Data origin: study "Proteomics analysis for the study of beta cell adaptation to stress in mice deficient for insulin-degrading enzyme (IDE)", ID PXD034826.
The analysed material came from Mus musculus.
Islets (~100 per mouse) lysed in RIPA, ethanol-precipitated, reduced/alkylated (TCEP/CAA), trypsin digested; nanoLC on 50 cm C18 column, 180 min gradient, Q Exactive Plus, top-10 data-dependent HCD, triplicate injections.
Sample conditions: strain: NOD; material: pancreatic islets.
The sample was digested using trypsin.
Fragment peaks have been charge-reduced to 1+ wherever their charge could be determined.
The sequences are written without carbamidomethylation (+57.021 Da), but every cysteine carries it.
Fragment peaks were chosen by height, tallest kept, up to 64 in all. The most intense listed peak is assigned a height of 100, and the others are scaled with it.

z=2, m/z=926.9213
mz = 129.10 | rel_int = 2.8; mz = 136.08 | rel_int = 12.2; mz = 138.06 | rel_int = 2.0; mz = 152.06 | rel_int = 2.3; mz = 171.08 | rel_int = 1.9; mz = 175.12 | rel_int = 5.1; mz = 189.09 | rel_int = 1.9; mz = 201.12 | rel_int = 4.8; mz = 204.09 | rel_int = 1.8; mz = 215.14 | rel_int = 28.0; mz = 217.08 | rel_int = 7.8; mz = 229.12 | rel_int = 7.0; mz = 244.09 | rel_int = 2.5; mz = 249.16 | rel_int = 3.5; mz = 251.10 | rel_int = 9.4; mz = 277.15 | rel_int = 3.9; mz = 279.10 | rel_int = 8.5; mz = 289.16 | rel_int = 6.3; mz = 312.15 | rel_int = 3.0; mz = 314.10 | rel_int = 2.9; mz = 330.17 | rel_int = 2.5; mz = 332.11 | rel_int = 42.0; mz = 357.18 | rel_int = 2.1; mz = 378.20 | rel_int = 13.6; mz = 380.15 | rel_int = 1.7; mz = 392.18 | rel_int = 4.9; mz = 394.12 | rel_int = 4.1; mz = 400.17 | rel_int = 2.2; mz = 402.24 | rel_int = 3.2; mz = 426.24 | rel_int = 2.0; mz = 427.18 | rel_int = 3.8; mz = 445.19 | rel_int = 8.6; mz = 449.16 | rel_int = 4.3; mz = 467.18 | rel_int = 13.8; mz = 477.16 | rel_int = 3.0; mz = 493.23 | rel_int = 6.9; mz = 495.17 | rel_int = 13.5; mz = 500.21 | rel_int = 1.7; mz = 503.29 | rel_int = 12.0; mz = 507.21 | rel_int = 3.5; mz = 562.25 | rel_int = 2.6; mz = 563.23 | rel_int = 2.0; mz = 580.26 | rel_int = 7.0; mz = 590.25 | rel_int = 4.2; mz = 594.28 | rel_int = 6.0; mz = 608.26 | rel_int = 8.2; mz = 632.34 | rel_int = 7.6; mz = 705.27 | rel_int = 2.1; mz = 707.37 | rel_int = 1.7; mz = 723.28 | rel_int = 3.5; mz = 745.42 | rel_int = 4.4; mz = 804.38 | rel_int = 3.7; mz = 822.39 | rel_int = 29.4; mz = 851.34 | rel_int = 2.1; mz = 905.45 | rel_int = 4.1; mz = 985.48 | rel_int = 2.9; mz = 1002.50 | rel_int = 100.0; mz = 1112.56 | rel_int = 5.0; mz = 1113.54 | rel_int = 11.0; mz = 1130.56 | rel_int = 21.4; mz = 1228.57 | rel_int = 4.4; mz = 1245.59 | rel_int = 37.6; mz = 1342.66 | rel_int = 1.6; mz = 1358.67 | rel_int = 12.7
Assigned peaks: y1 175.12, y2 289.16, y3 402.24, y4 503.29, y5 632.34, y6 745.42, y7 905.45, y8 1002.50, y9 1130.56, y10 1245.59, y11 1358.67, b2 217.08, b3 332.11, b4 495.17, b5 608.26, b6 723.28, b7 851.34, y8-NH3 985.48, y9-H2O 1112.56, y9-NH3 1113.54, y10-NH3 1228.57, b3-H2O 314.10, b4-H2O 477.16, b5-H2O 590.25, b6-H2O 705.27, a2 189.09, a4 467.18, a5 580.26, internal-LD-CO 201.12, internal-TI 215.14, internal-LD 229.12, internal-DQ 244.09, internal-YL-CO 249.16, internal-DY-CO 251.10, internal-YL 277.15, internal-DY 279.10, internal-LDQ 357.18, internal-DYL 392.18, internal-DDY 394.12, internal-PCLE 500.21, internal-DDYL 507.21, immonium Y 136.08
Matches:
1. TDDYLDQPCLETINR (prob. 99%)
Elemental formula: C77H121N21O30S
Intensity explained: 81%
Bond coverage: 13 of 14
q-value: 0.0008
From protein: Rab GDP dissociation inhibitor alpha (Gdi1, P50396)
Location: 194-208
Taxon: Mus musculus